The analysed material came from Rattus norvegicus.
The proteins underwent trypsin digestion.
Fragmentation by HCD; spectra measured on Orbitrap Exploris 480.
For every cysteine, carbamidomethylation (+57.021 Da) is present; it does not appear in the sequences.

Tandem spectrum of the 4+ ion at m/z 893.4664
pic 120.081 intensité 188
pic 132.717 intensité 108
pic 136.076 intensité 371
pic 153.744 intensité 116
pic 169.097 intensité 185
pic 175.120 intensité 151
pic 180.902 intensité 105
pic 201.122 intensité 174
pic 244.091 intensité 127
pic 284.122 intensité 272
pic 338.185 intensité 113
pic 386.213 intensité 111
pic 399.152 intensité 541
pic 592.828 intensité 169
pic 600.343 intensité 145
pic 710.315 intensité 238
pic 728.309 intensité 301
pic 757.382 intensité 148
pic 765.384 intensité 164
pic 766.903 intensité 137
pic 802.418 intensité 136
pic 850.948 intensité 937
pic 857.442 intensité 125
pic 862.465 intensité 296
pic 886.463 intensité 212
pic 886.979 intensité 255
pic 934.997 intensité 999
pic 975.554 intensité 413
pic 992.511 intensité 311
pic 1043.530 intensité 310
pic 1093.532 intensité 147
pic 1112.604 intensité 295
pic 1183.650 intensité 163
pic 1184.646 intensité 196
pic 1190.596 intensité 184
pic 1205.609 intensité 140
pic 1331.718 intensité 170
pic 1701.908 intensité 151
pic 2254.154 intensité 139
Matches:
- ITSVQAIYVPADDLTDPAPATTFAHLDATTVLSR - 90%
Modified residues: none
Formula: C159H252N40O53
Bonds covered: 12 of 33
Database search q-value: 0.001
Neutral mass: 3569.836 Da
Order not shown by the fragments: I1-A6, I7-V9, P10-T15, T21-F23, H25-L26, D27-S33
Ions assigned:
* 934.997 = y18++
* 850.948 = y16++
* 399.152 = internal PADD
* 975.554 = b9
* 136.076 = Y immonium
* 992.511 = y19++
* 862.465 = y8
* 1112.604 = y10
* 284.122 = internal PAD
* 886.463 = y17++
* 1184.646 = y11 13C
* 120.081 = F immonium
* 169.097 = internal PA
* 201.122 = internal TV
* 1183.650 = y11
* 175.120 = y1
* 600.343 = b6
* 1205.609 = y23-H2O++
* 766.903 = y14++
* 802.418 = y15++